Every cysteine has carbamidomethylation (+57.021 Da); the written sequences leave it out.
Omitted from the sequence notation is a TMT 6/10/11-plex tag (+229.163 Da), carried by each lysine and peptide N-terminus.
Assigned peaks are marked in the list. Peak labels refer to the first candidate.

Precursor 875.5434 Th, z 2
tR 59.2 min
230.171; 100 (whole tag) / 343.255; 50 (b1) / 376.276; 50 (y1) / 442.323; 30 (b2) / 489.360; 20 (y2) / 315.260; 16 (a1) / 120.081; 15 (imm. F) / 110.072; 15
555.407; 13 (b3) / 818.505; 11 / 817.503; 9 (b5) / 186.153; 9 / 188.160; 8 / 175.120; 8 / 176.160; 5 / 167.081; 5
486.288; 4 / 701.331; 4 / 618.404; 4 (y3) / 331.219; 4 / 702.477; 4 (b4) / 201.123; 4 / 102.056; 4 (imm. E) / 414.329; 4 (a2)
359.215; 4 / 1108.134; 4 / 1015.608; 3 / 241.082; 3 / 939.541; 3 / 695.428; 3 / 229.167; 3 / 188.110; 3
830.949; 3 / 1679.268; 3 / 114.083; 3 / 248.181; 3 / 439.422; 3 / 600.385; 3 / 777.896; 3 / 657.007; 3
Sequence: LVIFDTTLEIK - secure
PTMs: only the fixed ones | Chemical formula: C77[13C]8H142N14[15N]2O22 | Backbone bonds with an ion: 8 of 10 | From protein: 5'-AMP-activated protein kinase subunit gamma-3 (Prkag3, Q8BGM7) | Organism: Mus musculus | Measured neutral mass: 1749.072 Da | Order not fixed by the main ion series: T6-L8

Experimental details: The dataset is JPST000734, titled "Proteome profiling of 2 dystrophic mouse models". Organism of origin: Mus musculus. The protein sample was treated with trypsin for digestion. Spectra from Q Exactive, fragmentation method HCD.